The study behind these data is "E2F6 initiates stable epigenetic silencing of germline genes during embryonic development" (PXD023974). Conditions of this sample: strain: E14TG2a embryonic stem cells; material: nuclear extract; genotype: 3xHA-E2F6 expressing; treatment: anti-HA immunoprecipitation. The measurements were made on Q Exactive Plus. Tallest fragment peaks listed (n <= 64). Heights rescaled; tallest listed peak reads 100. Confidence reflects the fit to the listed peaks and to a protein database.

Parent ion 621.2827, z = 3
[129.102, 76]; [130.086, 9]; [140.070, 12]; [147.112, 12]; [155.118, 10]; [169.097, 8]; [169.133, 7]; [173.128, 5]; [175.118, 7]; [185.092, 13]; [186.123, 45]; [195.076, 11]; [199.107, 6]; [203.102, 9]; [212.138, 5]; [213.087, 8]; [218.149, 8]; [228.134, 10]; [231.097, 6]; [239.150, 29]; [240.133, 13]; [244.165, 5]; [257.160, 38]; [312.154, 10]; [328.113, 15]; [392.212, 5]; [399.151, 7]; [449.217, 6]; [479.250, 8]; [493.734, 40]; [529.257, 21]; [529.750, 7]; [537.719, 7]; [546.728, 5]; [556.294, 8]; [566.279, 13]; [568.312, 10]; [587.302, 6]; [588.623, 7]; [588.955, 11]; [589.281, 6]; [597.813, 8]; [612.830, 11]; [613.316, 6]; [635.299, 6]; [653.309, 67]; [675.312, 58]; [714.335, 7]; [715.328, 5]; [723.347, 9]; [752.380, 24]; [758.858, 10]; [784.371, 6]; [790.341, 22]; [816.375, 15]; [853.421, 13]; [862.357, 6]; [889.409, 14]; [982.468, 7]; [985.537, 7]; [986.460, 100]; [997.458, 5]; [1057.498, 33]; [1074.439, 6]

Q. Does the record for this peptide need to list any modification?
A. Yes - oxidation on M8.

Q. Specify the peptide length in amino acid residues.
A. Residue count: 18.

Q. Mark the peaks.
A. 129.102: y1-H2O, 130.086: y1-NH3, 147.112: y1, 203.102: a2, 213.087: b2-H2O, 218.149: y2, 231.097: b2, 328.113: b3-H2O, 392.212: y4, 399.151: b4-H2O, 479.250: y5, 546.728: b10-H2O^2+, 566.279: y6, 635.299: y7-H2O, 653.309: y7, 714.335: y14-H2O^2+, 715.328: b7-H2O, 723.347: y14^2+, 752.380: y8, 758.858: y15^2+, 784.371: y16-CH4SO^2+, 816.375: y16^2+, 853.421: y9, 862.357: b8-H2O, 982.468: y10

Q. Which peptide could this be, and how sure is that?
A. ETDASKTM(+15.99)ETVSSSSSAK (near certain)

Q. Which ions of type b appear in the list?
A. b2.

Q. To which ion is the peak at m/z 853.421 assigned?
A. At m/z 853.421 the ion is y9, which denotes the last 9 residues (TVSSSSSAK), charge 1+.